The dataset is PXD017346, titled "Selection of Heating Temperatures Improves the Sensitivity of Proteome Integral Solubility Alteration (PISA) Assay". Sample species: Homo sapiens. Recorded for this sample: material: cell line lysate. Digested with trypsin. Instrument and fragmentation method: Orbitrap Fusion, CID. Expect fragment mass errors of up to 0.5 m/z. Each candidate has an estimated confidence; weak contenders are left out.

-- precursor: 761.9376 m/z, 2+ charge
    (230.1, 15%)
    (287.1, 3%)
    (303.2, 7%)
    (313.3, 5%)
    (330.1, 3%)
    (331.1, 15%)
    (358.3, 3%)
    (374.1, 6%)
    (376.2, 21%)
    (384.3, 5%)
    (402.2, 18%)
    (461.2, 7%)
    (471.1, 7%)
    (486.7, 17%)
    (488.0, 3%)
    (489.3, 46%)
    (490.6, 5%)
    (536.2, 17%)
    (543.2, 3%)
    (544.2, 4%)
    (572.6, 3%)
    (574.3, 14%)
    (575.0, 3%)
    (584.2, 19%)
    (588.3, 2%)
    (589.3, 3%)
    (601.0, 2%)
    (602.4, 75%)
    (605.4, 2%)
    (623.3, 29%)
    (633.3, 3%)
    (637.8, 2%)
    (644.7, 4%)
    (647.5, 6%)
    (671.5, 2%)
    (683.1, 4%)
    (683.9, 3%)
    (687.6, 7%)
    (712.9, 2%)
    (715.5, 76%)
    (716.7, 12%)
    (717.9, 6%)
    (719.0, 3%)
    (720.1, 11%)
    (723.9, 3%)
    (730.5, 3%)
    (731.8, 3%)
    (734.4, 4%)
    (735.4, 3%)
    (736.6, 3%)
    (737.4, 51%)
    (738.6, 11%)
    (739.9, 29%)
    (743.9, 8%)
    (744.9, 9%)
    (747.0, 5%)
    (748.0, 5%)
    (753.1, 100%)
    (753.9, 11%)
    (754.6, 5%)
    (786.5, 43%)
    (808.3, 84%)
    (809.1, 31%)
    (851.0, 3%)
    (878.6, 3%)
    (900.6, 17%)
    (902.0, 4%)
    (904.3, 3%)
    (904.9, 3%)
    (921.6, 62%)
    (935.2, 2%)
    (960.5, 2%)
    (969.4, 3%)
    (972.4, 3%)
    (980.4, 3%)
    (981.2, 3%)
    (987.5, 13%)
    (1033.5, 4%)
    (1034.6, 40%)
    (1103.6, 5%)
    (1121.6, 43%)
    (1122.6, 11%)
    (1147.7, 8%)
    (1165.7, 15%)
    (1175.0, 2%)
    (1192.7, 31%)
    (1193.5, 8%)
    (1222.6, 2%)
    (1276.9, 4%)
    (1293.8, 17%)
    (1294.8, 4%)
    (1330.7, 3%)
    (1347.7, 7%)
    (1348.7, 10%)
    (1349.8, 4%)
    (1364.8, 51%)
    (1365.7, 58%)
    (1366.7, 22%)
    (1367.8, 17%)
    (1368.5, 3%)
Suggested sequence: (tmt)-TASLIANSC(cam)K(tmt)
Certainty: very strong
Molecular formula: C59[13C]8H117N15[15N]2O20S
Precursor mass error: +1.0 ppm
Intensity explained: 61%
Cleavages seen: 9 of 9
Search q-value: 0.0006
Protein match: All trans-polyprenyl-diphosphate synthase PDSS1 (PDSS1, Q5T2R2)
Neutral mass: 1521.861 Da
Order not shown by the fragments: none
Assigned peaks:
m/z 753.1: parent-H2O++
m/z 808.3: y5
m/z 715.5: b5
m/z 602.4: b4
m/z 921.6: y6
m/z 737.4: y4
m/z 489.3: b3
m/z 786.5: b6
m/z 1121.6: y8
m/z 1034.6: y7
m/z 1192.7: y9
m/z 809.1: y5 M+1
m/z 623.3: y3
m/z 376.2: y1
m/z 402.2: b2
m/z 900.6: b7
m/z 536.2: y2
m/z 331.1: b1
m/z 987.5: b8
m/z 1122.6: y8 M+1
m/z 1193.5: y9 M+1
m/z 1147.7: b9
m/z 303.2: a1
m/z 1103.6: y8-H2O
m/z 384.3: b2-H2O
m/z 358.3: y1-H2O
m/z 605.4: y3-H2O